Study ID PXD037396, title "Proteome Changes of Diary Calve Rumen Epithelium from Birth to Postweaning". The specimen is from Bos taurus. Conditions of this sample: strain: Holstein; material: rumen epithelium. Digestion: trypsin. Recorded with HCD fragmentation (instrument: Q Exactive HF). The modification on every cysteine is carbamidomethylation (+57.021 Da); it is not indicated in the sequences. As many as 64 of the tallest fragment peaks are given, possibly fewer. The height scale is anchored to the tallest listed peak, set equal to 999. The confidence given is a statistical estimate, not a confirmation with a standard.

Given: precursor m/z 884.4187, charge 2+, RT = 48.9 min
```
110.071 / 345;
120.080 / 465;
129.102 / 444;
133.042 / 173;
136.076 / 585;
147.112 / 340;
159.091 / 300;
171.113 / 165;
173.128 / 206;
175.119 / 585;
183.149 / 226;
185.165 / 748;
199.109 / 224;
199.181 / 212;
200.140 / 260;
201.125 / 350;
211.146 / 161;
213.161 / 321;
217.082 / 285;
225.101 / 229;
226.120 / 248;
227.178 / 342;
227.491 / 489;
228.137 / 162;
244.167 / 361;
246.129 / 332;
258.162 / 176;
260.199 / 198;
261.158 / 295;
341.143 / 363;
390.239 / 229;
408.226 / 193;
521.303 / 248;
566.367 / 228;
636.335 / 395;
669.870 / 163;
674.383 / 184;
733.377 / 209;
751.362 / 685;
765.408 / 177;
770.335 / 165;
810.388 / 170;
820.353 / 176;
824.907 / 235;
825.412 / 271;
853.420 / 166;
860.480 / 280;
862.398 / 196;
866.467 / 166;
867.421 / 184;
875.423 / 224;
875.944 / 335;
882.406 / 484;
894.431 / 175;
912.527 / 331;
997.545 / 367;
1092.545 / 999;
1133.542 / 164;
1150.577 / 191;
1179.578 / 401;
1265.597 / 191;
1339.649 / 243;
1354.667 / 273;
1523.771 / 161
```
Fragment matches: 147.112 -> y1, 261.158 -> y2, 408.226 -> y3, 521.303 -> y4, 636.335 -> y5, 751.362 -> y6, 882.406 -> y7, 1092.545 -> y9, 1179.578 -> y10, 213.161 -> b2, 129.102 -> y1-H2O, 185.165 -> a2, 875.423 -> p-H2O(2+), 120.080 -> Imm-F, 133.042 -> Imm-C(cam)
Proposed sequence: VLSECSPLMN[Deamidated]DIFNK - 0.99
Precursor error: +0.5 ppm; Intensity explained: 34%; Bond coverage: 10 of 14; Protein: Coatomer subunit beta (COPB1, A0JN39); Location: 619-633; Protein's organism: Bos taurus; Residues the ladder does not order: V1-L2, S3-C5, P7-L8